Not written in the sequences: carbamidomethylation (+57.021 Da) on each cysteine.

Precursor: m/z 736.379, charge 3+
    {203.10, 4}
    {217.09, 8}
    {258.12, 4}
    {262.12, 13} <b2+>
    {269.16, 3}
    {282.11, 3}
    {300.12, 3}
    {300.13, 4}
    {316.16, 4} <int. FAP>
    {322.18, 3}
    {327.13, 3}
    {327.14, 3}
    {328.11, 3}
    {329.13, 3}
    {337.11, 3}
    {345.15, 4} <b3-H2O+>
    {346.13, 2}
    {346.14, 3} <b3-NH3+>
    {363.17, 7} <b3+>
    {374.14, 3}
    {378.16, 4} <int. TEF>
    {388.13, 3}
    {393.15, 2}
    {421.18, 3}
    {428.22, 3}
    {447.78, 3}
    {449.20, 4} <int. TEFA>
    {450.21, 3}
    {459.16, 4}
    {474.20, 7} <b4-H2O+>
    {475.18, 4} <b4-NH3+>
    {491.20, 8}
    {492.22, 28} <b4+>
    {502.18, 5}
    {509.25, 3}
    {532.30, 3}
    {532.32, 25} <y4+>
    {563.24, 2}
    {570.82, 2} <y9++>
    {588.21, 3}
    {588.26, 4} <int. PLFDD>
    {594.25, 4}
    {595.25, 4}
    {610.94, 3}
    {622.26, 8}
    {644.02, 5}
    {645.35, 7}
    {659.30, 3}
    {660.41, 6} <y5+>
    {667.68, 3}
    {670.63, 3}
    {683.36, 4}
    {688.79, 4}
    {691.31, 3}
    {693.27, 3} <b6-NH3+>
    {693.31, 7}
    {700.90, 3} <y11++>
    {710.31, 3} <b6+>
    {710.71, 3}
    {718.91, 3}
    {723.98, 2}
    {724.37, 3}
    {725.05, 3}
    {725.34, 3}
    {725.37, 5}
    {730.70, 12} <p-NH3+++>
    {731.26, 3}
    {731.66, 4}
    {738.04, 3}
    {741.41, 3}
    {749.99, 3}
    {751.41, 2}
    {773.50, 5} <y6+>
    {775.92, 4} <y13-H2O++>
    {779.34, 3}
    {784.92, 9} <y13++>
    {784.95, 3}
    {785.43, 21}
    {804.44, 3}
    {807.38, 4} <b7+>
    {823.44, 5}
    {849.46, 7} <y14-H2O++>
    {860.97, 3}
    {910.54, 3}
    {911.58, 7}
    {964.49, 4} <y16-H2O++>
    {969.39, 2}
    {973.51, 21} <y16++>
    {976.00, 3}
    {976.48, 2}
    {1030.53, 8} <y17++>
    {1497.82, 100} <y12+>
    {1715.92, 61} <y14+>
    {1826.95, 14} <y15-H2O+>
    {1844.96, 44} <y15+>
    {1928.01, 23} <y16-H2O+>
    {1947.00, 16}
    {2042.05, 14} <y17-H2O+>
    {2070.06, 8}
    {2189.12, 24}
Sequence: FNTEFAPLFDDHLKPIFR
Conf.: 99%
Mods: none
Chemical formula: C106H151N25O27
Monoisotopic mass: 2206.1211 Da
Cleavages seen: 11 of 17
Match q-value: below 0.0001
Protein match: L-lysine 6-oxidase (CCNA_00591, A0A0H3C436)
Protein's organism: Caulobacter vibrioides
Residues the ladder does not order: L8-F9, D10-H12, P15-R18

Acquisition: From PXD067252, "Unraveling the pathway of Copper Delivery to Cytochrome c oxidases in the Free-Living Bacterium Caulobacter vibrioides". Taxonomy: Caulobacter vibrioides NA1000. Sample details: strain: NA1000; material: whole cells. Digestion enzyme: trypsin. Mass spectrometer: timsTOF Pro.